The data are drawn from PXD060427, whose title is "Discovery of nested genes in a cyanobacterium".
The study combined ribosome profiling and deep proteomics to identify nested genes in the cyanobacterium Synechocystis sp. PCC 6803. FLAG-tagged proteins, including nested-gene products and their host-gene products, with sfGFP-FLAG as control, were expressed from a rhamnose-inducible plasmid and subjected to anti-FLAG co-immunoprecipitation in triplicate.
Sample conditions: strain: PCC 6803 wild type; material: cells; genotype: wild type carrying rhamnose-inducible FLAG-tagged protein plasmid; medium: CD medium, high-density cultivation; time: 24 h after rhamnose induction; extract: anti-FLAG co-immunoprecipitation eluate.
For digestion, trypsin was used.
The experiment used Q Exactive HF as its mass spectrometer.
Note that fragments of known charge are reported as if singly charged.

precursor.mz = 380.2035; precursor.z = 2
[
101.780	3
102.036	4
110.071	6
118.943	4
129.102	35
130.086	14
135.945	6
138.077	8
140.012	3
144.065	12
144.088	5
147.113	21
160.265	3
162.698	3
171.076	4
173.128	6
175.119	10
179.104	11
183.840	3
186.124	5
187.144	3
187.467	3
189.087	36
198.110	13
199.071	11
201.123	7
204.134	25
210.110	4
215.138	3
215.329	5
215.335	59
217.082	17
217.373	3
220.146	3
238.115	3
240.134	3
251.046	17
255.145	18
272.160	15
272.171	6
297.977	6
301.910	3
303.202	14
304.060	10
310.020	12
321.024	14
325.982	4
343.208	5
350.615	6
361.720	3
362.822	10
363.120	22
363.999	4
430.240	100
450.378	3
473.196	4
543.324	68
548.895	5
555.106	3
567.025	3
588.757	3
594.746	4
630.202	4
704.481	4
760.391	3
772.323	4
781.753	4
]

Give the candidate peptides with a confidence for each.
DTLSAPR (firm, 98%)

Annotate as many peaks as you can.
175.119 [y1] | 189.087 [a2] | 199.071 [b2-18] | 217.082 [b2] | 255.145 [y2-17] | 272.160 [int. LSA] | 272.171 [y2] | 343.208 [y3] | 430.240 [y4] | 543.324 [y5]